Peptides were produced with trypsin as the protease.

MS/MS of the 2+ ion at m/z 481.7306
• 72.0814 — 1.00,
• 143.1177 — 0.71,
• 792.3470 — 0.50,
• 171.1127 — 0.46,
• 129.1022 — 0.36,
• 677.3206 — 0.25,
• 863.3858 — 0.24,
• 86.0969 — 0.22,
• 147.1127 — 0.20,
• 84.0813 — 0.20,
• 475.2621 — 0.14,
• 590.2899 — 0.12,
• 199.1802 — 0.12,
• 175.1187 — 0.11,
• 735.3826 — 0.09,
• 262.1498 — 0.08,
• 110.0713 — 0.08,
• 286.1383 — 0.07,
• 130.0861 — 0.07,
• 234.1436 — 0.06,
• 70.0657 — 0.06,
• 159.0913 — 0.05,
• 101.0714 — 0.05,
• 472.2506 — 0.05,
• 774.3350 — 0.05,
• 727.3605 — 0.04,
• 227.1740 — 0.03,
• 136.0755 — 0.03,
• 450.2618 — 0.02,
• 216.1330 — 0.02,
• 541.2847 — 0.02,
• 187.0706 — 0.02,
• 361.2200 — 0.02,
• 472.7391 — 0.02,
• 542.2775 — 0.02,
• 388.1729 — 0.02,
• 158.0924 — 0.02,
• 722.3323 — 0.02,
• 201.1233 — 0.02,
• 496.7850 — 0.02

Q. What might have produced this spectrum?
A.
1. AVDSNNQSK, secure

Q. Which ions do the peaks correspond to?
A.
72.0814 → immonium V
143.1177 → a2
792.3470 → y7
171.1127 → b2
129.1022 → y1-H2O
677.3206 → y6
147.1127 → y1
84.0813 → immonium K-NH3
590.2899 → y5
286.1383 → b3
130.0861 → y1-NH3
234.1436 → y2
101.0714 → immonium Q
774.3350 → y7-H2O
216.1330 → y2-H2O

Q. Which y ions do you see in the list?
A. y1, y2, y5, y6 and y7.

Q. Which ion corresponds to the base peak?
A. m/z 72.0814 is immonium V: the immonium ion of valine.